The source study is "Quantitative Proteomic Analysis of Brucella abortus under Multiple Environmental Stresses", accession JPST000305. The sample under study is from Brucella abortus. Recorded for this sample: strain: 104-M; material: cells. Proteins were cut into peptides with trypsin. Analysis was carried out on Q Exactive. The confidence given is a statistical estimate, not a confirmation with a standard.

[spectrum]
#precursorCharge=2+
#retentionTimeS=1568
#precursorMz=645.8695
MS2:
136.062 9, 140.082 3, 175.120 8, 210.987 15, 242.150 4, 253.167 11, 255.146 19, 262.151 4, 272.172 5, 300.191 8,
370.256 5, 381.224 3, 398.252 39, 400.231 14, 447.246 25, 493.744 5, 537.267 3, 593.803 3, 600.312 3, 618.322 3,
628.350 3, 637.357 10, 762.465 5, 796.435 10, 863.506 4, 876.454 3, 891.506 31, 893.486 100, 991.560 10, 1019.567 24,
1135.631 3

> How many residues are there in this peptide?
Residues: 12.

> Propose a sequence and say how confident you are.
GALRPPVAEQPR (confidence 99%)

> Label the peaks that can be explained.
mz,ion
175.120,y1 +R
272.172,y2 +P
400.231,y3 +Q
600.312,y5 +AE
796.435,y7 +PV
893.486,y8 +P
447.246,y8++
242.150,b3 +GAL
398.252,b4 +R
762.465,b8
891.506,b9 +E
1019.567,b10 +Q
255.146,y2-NH3
876.454,y8-NH3
381.224,b4-NH3
370.256,a4
637.357,parent-NH3++

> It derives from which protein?
Cell division protein FtsZ (ftsZ, Q57C84), residues 351 to 362.

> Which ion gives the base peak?
The ion y8 gives the peak at m/z 893.486; it corresponds to the last 8 residues (PPVAEQPR), charge 1+.